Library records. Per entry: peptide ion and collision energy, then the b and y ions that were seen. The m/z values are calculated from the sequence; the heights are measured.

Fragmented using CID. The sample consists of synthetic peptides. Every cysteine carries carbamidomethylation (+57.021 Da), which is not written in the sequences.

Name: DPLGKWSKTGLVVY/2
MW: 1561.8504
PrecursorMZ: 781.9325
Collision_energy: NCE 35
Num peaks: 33
281.150 1 y2
326.171 4 b3
380.218 1 y3
383.193 3 b4
390.237 1 y7++
493.302 1 y4
507.274 1 b9++
511.287 4 b5
526.792 1 y9++
535.785 2 b10++
550.324 1 y5
590.840 1 y10++
592.327 2 b11++
619.351 4 y11++
641.861 24 b12++
651.371 2 y6
675.893 5 y12++
691.396 41 b13++
697.367 5 b6
724.419 100 y13++
779.466 1 y7
784.399 2 b7
866.498 5 y8
912.494 4 b8
1013.541 2 b9
1052.578 12 y9
1070.563 3 b10
1180.672 1 y10
1183.647 4 b11
1237.694 4 y11
1282.715 3 b12
1350.778 1 y12
1381.784 1 b13

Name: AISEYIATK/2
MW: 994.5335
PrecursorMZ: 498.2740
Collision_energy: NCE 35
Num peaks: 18
147.113 1 y1
185.128 20 b2
248.160 3 y2
272.160 3 b3
298.176 1 y5++
319.198 5 y3
401.203 2 b4
406.213 9 y7++
432.282 4 y4
462.755 2 y8++
564.266 3 b5
595.345 8 y5
677.350 3 b6
724.388 6 y6
748.388 4 b7
811.420 100 y7
849.435 2 b8
924.504 1 y8

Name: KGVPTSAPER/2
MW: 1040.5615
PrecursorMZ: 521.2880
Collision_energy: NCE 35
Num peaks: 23
175.119 3 y1
186.124 2 b2
242.150 1 b5++
280.145 1 y5++
285.192 17 b3
304.162 1 y2
379.196 9 y7++
382.245 1 b4
401.214 4 y3
428.730 3 y8++
434.232 1 b9++
457.241 1 y9++
472.251 3 y4
483.293 1 b5
559.283 4 y5
570.325 1 b6
641.362 3 b7
660.331 4 y6
738.414 1 b8
757.384 100 y7
856.452 4 y8
867.457 7 b9
913.474 22 y9

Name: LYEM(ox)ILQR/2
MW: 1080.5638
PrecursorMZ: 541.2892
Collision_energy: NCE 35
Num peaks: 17
175.119 7 y1
265.176 1 y4++
277.155 29 b2
303.178 46 y2
338.694 1 y5++
403.215 16 y6++
406.197 16 b3
416.262 41 y3
484.747 32 y7++
529.346 18 y4
553.233 27 b4
666.317 19 b5
676.381 34 y5
779.401 30 b6
805.424 100 y6
907.459 16 b7
968.487 6 y7

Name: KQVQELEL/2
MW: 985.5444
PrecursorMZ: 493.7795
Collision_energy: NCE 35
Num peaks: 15
257.161 1 b2
261.145 14 y2
307.169 1 b5++
356.229 15 b3
363.711 9 b6++
374.229 9 y3
428.232 94 b7++
484.288 48 b4
503.271 6 y4
613.330 18 b5
631.330 13 y5
726.414 62 b6
730.398 6 y6
855.457 100 b7
858.457 2 y7

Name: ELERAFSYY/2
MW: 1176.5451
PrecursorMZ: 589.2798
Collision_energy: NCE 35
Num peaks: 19
182.081 51 y1
243.134 4 b2
300.161 2 b5++
345.145 97 y2
372.177 2 b3
417.211 1 b7++
432.177 76 y3
498.743 53 b8++
524.759 3 y8++
528.278 8 b4
579.245 33 y4
599.315 15 b5
650.282 8 y5
746.383 83 b6
806.383 13 y6
833.415 62 b7
935.426 17 y7
996.479 100 b8
1048.510 1 y8

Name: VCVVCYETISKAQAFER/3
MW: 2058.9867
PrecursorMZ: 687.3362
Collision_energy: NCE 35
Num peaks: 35
226.119 1 y3++
260.106 9 b2
304.162 1 y2
325.666 1 y5++
359.175 10 b3
361.185 1 y6++
425.233 2 y7++
451.230 4 y3
458.243 3 b4
468.749 3 y8++
522.267 8 y4
525.291 2 y9++
575.814 3 y10++
618.274 2 b5
640.336 4 y11++
650.326 5 y5
670.323 24 b11++
705.841 2 b12++
721.867 8 y12++
781.337 1 b6
801.883 23 y13++
805.389 2 b14++
849.458 2 y7
851.417 61 y14++
878.923 1 b15++
900.951 100 y15++
910.380 2 b7
936.490 1 y8
943.445 1 b16++
980.966 3 y16++
1011.427 1 b8
1049.574 1 y9
1124.511 1 b9
1211.543 1 b10
1339.638 1 b11

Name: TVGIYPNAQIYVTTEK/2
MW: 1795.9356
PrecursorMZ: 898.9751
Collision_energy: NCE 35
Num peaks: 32
258.145 1 b3
276.155 1 y2
371.229 4 b4
377.203 2 y3
478.251 7 y4
534.292 9 b5
577.319 4 y5
583.806 1 y10++
631.345 1 b6
632.333 9 y11++
713.864 32 y12++
740.383 7 y6
745.388 1 b7
770.406 7 y13++
798.917 20 y14++
816.425 3 b8
848.451 2 y15++
853.467 8 y7
944.484 1 b9
981.525 5 y8
1052.562 3 y9
1057.568 4 b10
1166.605 3 y10
1220.631 1 b11
1263.658 100 y11
1319.699 4 b12
1420.747 1 b13
1426.721 37 y12
1521.795 1 b14
1539.805 1 y13
1596.827 3 y14
1650.837 1 b15

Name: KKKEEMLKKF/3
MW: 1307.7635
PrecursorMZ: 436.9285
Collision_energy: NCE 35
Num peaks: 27
129.102 14 b2++
166.086 22 y1
193.150 2 b3++
211.642 1 y3++
257.197 4 b2
294.181 11 y2
322.192 13 b5++
333.704 18 y5++
385.292 1 b3
387.713 8 b6++
398.225 16 y6++
422.276 39 y3
444.255 5 b7++
462.747 10 y7++
508.302 15 b8++
514.335 2 b4
526.794 44 y8++
535.360 25 y4
572.350 74 b9++
590.842 100 y9++
643.377 3 b5
666.401 7 y5
774.418 1 b6
795.443 1 y6
887.502 11 b7
1015.597 2 b8
1052.581 1 y8

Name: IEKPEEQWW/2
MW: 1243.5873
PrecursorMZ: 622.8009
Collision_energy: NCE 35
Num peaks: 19
205.097 26 y1
243.134 22 b2
363.687 1 b6++
371.229 13 b3
391.176 36 y2
427.716 1 b7++
468.282 2 b4
519.235 10 y3
520.756 35 b8++
566.259 5 y8++
597.324 17 b5
648.278 3 y4
726.367 25 b6
777.320 1 y5
854.425 54 b7
874.373 100 y6
1002.468 57 y7
1040.505 100 b8
1131.510 5 y8

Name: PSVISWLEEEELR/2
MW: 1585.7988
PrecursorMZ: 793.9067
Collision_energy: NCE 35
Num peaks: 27
284.160 10 b3
288.203 6 y2
397.245 14 b4
402.690 1 y6++
417.246 7 y3
459.232 1 y7++
484.277 7 b5
546.288 13 y4
552.272 1 y8++
652.330 16 y10++
670.356 11 b6
675.331 21 y5
701.864 3 y11++
745.380 1 y12++
783.440 9 b7
804.373 42 y6
912.483 7 b8
917.457 55 y7
1041.525 7 b9
1103.537 52 y8
1170.568 6 b10
1190.569 100 y9
1299.610 7 b11
1303.653 30 y10
1402.721 8 y11
1412.694 5 b12
1489.753 3 y12

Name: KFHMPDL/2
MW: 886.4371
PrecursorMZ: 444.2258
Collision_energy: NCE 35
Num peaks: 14
132.102 2 y1
247.129 5 y2
272.639 1 b4++
276.171 3 b2
321.165 3 b5++
344.182 56 y3
378.679 100 b6++
413.230 26 b3
475.222 34 y4
544.270 48 b4
612.281 5 y5
641.323 3 b5
756.350 10 b6
759.349 7 y6